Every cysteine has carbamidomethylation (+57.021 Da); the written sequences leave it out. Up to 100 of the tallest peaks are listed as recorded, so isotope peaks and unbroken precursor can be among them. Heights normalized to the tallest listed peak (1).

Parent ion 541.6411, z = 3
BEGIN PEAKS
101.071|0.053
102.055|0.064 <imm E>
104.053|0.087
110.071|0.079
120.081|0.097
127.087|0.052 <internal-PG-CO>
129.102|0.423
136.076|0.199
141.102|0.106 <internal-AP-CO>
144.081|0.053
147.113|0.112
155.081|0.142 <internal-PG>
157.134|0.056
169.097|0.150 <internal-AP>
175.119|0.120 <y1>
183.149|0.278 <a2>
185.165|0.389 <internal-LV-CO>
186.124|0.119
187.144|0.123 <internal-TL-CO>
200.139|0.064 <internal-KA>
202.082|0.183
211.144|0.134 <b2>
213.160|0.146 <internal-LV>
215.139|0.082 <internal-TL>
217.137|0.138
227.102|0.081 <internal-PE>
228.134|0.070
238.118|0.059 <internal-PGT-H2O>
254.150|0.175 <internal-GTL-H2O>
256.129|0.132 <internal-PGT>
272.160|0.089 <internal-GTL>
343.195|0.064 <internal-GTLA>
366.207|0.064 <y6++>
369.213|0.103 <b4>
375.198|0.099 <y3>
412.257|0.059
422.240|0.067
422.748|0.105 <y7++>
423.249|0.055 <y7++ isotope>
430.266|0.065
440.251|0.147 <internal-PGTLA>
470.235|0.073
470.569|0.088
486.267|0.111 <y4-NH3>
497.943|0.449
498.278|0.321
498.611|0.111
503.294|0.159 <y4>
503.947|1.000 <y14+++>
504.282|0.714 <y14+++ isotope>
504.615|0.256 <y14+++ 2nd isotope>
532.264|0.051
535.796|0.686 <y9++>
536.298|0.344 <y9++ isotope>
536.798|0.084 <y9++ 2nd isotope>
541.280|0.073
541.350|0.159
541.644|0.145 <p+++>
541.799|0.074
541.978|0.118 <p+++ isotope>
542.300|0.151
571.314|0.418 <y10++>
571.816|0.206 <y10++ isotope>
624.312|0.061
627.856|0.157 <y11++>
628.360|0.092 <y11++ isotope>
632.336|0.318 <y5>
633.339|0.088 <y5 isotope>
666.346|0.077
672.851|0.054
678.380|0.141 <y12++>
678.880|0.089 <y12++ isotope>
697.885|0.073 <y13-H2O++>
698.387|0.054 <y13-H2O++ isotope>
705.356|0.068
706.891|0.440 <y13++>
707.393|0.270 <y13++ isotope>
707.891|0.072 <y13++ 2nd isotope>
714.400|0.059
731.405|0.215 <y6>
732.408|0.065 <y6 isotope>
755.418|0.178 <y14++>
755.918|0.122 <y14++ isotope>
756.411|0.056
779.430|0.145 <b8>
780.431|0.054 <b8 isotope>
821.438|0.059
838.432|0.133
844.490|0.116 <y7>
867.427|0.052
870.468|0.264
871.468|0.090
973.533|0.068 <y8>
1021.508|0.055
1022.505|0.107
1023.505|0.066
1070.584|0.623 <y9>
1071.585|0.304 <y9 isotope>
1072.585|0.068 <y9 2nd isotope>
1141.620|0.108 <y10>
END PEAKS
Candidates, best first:
1) LPGTLAPELVEKAER (prob. 99%)
PTMs: none
Formula: C72H123N19O23
Calculated mass: 1621.9039 Da
Mass error: -1.5 ppm
Matched intensity: 71%
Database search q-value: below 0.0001
Neutral mass: 1621.901 Da

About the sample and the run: Protease for the digest: trypsin. Which instrument and fragmentation? Orbitrap Exploris 480 and HCD.